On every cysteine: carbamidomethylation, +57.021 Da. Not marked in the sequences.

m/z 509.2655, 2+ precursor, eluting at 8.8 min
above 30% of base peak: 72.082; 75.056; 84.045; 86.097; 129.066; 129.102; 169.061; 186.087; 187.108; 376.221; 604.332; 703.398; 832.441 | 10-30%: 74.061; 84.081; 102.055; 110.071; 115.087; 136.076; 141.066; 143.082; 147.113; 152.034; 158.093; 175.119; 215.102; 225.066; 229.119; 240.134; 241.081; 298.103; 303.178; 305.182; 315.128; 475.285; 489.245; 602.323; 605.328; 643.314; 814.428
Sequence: GQEVEVAGTK (confidence 99%)
PTMs: none | Formula: C42H72N12O17 | Calculated mass: 1016.5138 Da | Share of listed intensity explained: 60% | Source protein: Dienelactone hydrolase family protein (MXAN_7109, Q1CWK1) | Species: Myxococcus xanthus | Observed mass: 1016.516 Da
Fragment annotation: 72.082 V immonium; 74.061 T immonium; 84.045 E-H2O immonium; 84.081 K-NH3 immonium; 102.055 E immonium; 129.066 AG internal; 129.102 y1-H2O+; 147.113 y1+; 158.093 a2+; 169.061 b2-NH3+; 186.087 b2+; 229.119 EV internal; 298.103 b3-NH3+; 305.182 y3+; 315.128 b3+; 376.221 y4+; 475.285 y5+; 604.332 y6+; 703.398 y7+; 814.428 y8-H2O+; 832.441 y8+

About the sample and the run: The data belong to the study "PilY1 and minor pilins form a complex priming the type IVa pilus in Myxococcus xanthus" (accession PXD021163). The sample comes from Myxococcus xanthus DK 1622. Digested with trypsin. Source instrument: Q Exactive.